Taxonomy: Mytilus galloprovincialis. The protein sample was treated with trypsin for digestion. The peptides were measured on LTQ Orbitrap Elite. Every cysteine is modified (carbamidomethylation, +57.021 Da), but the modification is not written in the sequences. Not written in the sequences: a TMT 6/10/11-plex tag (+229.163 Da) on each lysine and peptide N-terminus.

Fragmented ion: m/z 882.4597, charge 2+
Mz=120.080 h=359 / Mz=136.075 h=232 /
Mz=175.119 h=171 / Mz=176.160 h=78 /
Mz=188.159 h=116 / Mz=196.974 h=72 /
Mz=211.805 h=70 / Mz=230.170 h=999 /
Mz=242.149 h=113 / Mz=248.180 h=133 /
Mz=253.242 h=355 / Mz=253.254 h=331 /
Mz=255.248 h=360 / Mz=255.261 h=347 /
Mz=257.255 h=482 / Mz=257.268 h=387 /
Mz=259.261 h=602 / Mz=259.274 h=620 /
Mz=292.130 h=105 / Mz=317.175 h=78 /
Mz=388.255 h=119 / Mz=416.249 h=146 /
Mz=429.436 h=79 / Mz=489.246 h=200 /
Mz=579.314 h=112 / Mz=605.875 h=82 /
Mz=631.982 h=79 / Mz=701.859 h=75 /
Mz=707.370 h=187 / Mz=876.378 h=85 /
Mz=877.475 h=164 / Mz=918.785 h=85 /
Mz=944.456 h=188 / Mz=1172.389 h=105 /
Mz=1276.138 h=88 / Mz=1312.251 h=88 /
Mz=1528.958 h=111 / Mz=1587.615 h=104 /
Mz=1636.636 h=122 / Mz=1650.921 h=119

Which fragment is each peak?
175.119 y1 +R
944.456 y8
416.249 b1 +W
579.314 b2 +Y
707.370 b3 +Q
877.475 b5 +LG
489.246 y4-NH3
388.255 a1
242.149 int. LGA
120.080 imm. F
136.075 imm. Y
230.170 tag ion

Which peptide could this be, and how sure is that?
1. WYQLGAFYPFSR: 0.99

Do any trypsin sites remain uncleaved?
Zero.

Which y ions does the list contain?
y1 and y8.

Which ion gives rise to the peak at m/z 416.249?
The peak at m/z 416.249 is the ion b1, which here means the first residue (W), charge 1+.

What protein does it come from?
Lysosomal alpha-glucosidase (MGAL_10B081831, A0A8B6C9R4), residues 699 to 710.